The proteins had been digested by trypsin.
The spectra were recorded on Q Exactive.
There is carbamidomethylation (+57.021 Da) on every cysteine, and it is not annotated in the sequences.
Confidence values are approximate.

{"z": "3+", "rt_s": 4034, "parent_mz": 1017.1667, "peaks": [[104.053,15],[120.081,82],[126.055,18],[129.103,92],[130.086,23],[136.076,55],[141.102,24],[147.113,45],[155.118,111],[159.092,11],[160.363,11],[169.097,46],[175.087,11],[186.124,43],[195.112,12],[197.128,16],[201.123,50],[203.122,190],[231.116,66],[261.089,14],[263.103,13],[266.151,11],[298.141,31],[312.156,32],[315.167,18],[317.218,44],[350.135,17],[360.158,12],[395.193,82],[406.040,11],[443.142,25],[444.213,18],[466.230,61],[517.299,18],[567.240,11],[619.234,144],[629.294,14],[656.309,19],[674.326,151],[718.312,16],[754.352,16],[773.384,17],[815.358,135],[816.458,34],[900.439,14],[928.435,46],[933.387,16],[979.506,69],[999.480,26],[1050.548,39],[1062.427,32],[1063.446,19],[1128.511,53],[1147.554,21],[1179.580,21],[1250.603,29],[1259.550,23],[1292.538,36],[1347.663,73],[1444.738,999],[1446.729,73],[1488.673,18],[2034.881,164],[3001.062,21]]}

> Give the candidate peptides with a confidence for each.
VMEGKEPGDSFDITVPPAEAYGEIAEGLK
Reliability: almost certain
Also possible: -

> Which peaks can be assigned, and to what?
ion	m/z
y1	147.113
y3	317.218
y5	517.299
y8	816.458
y9	979.506
y10	1050.548
y11	1179.580
y12	1250.603
y13	1347.663
y14	1444.738
b2	231.116
b3	360.158
b6	674.326
b12	1292.538
b17^2+	900.439
y1-18	129.103
y1-17	130.086
b6-18	656.309
b7-17	754.352
b14-18	1488.673
a2	203.122
internal PA-28	141.102
internal PA	169.097
internal GK	186.124
internal PP	195.112
internal VP	197.128
internal TV	201.123
internal ME	261.089
internal FD	263.103
internal PPA	266.151
internal PAE	298.141
internal EGK	315.167
internal DSF	350.135
internal PPAE	395.193
internal PPAEA	466.230
internal PGDSFD	619.234
internal PPAEAY	629.294
imm M	104.053
imm F	120.081
imm Y	136.076